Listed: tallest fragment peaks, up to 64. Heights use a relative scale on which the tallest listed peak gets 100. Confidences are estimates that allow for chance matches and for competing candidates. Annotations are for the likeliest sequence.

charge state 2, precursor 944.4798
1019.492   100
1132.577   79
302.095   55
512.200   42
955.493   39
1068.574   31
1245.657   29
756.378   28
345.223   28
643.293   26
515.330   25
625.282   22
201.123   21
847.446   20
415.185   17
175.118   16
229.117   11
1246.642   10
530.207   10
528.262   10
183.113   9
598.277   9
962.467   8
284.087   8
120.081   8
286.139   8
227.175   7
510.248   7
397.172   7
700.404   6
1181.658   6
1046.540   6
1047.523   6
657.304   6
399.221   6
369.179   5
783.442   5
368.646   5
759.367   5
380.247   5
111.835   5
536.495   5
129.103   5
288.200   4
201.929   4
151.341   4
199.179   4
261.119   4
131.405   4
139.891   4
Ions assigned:
* 175.12 = y1 +R
* 288.20 = y2 +L
* 345.22 = y3 +G
* 515.33 = y5 +GL
* 700.40 = y7 +GQ
* 847.45 = y8 +M(+15.99)
* 962.47 = y9 +D
* 1019.49 = y10 +G
* 510.25 = y10++
* 1132.58 = y11 +L
* 1245.66 = y12 +L
* 229.12 = b2 +EV
* 415.19 = b4 +EG
* 530.21 = b5 +D
* 643.29 = b6 +L
* 756.38 = b7 +L
* 783.44 = y8-CH4SO
* 955.49 = y10-CH4SO
* 1068.57 = y11-CH4SO
* 1181.66 = y12-CH4SO
* 397.17 = b4-H2O
* 512.20 = b5-H2O
* 625.28 = b6-H2O
* 201.12 = a2
* 199.18 = int LL-CO
* 227.18 = int LL
* 284.09 = int EGD-H2O
* 286.14 = int VEG
* 302.10 = int EGD
* 399.22 = int GDLL
Assignment: EVEGDLLLGDM(+15.99)GQGLGLR
Confidence: 0.99
Monoisotopic mass: 1886.9408 Da; Precursor mass error: +2.3 ppm; Measured neutral mass: 1886.945 Da

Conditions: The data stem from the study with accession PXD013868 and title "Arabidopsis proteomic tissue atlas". Source species: Arabidopsis thaliana. For digestion, trypsin was used. Mass spectrometer Q Exactive HF, fragmentation HCD.